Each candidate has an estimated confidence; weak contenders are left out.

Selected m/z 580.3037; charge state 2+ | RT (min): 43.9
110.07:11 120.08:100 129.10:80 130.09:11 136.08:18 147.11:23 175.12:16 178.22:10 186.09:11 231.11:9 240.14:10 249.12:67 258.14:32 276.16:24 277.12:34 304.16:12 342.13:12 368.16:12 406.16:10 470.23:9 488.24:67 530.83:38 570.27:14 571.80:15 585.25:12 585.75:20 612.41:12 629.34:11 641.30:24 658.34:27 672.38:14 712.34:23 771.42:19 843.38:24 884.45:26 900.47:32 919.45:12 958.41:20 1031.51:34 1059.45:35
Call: KMEIGLPDEK
Estimated confidence: confident, 99%
Cleavages seen: 7 of 9 | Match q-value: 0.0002 | Protein match: Vesicle-fusing ATPase (NSF, P46459) | Position in protein: 392-401 | Taxon: Homo sapiens | Precursor neutral mass: 1158.593 Da | Order not fixed by the main ion series: G5-L6, P7-D8
Fragment matches:
129.10,y1-H2O
488.24,y4
1031.51,y9
900.47,y8
258.14,y2-H2O
658.34,y6
884.45,b8
276.16,y2
147.11,y1
771.42,y7
571.80,parent-NH3²⁺
672.38,b6
342.13,internal PDE
130.09,y1-NH3
470.23,y4-H2O

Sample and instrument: Origin (species): Homo sapiens. The sample: material: retinal pigment epithelium, organelle-enriched fraction; clinical group: early AMD (Minnesota Grading System stage 2). The digesting enzyme was trypsin. Recorded on Orbitrap Fusion Lumos.